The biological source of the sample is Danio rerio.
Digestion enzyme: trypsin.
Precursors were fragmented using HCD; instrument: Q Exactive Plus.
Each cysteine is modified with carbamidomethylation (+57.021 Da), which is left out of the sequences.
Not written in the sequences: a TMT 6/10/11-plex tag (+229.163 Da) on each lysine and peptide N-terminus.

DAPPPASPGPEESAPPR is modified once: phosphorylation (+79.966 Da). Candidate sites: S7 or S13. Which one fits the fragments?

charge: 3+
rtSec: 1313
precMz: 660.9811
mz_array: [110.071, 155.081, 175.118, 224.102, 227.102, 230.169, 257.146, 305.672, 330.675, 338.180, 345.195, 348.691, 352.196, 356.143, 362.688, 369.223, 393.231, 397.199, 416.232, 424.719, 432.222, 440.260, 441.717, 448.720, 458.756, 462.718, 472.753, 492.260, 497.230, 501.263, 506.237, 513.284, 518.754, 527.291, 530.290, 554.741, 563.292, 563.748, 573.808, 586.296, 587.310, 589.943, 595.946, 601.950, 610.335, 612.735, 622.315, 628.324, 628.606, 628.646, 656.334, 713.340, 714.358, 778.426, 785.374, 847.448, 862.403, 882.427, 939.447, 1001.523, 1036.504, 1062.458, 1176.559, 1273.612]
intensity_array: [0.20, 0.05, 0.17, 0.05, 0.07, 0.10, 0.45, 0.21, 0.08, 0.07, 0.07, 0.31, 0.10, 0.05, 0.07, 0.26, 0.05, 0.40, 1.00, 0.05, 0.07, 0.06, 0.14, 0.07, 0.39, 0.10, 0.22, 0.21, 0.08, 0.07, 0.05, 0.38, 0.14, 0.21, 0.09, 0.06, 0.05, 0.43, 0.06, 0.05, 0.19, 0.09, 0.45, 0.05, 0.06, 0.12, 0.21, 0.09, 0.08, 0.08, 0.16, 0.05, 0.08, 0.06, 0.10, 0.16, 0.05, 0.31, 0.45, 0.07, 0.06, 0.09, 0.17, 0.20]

The answer is S7, corresponding to DAPPPAS(ph)PGPEESAPPR. The signal assigned to y5 at 527.291, y8 at 882.427 and y9 at 939.447 is compatible with S7 and not with S13.

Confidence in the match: 99%
Assignments:
155.081 → internal PG
175.118 → y1
227.102 → internal PE
230.169 → cleaved tag
345.195 → b1
352.196 → y3-17
356.143 → internal PEE
369.223 → y3
416.232 → b2
440.260 → y4
441.717 → y8^2
513.284 → b3
518.754 → y10^2
527.291 → y5
610.335 → b4
628.324 → precursor-98^3
656.334 → y6
778.426 → b6
785.374 → y7
847.448 → b7-98
882.427 → y8
939.447 → y9
1001.523 → b9-98
1036.504 → y10
1176.559 → y12-98
1273.612 → y13-98